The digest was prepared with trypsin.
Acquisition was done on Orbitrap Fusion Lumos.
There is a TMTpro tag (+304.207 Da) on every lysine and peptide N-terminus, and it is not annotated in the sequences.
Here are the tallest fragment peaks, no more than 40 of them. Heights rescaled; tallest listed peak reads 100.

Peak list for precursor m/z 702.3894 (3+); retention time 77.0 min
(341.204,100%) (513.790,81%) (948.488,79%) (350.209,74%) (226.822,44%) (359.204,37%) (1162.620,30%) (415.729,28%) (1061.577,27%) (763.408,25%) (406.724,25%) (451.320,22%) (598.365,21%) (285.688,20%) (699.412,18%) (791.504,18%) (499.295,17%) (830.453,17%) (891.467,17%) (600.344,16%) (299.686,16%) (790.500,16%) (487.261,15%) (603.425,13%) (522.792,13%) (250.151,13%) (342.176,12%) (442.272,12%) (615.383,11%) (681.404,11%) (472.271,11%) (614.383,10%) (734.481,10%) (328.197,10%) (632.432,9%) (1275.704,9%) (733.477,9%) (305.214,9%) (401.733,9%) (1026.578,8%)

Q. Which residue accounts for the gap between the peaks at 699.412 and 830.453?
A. The step is 131.041; methionine (M) has residue mass 131.040 and matches it.

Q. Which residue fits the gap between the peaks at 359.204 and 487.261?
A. It works out to 128.057, which fits glutamine (Q) (residue mass 128.059).

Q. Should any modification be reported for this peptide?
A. No reportable modification.

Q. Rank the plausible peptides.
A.
1. HGVTMLTLGQYLQPSR [99%]

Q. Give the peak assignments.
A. 250.15 -> b2++ | 299.69 -> b3++ | 305.21 -> intact tag | 341.20 -> b4-H2O++ | 342.18 -> y3-NH3 | 350.21 -> b4++ | 359.20 -> y3 | 406.72 -> b5-H2O++ | 415.73 -> b5++ | 442.27 -> b1 | 472.27 -> b6++ | 487.26 -> y4 | 499.30 -> b2 | 513.79 -> b7-H2O++ | 522.79 -> b7++ | 598.37 -> b3 | 600.34 -> y5 | 681.40 -> b4-H2O | 699.41 -> b4 | 763.41 -> y6 | 830.45 -> b5 | 891.47 -> y7 | 948.49 -> y8 | 1026.58 -> b7-H2O | 1061.58 -> y9 | 1162.62 -> y10 | 1275.70 -> y11

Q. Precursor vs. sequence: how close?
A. Calculation gives m/z 702.3881, hence an error of +1.9 ppm.

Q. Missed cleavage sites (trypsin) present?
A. No.

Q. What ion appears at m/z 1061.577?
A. Ion: y9. m/z: 1061.577. Corresponds to the last 9 residues (LGQYLQPSR), charge 1+.